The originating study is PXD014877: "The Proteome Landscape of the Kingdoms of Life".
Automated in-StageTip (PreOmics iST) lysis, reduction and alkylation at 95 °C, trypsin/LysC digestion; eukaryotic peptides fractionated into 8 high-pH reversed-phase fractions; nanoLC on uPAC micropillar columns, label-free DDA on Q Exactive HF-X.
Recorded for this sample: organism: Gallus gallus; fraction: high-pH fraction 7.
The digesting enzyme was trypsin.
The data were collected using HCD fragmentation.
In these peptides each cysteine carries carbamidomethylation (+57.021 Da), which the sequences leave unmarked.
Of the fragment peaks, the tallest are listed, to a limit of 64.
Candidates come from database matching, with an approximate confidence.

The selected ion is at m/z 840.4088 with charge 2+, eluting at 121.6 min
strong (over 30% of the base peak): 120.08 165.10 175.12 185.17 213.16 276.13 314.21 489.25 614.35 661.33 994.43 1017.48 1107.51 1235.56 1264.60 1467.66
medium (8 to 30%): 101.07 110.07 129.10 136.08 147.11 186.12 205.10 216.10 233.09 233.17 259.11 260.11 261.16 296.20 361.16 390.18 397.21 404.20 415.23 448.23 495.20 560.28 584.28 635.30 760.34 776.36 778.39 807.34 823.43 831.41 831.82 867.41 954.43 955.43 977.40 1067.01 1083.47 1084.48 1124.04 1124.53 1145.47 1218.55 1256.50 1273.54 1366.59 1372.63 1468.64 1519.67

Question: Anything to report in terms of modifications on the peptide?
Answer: Yes, report dioxidation on W7.

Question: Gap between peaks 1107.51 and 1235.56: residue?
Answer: The separation is 128.05, consistent with glutamine (Q) at residue mass 128.06.

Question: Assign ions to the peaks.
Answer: y(1) 175.12 | y(4) 489.25 | y(5) 560.28 | y(6) 661.33 | y(7) 776.36 | y(8) 994.43 | y(9) 1107.51 | y(10) 1235.56 | y(12) 1467.66 | b(2) 213.16 | b(3) 314.21 | y(8)-NH3 977.40 | y(10)-NH3 1218.55 | b(3)-H2O 296.20 | a(2) 185.17 | internal TMQ 361.16 | immonium Q 101.07

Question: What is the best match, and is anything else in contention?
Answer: LVTMQIW[+31.9898]DTAGQER (confidence 90%)

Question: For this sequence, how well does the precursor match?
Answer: The calculated value is m/z 840.4065, and the resulting error is +2.7 ppm.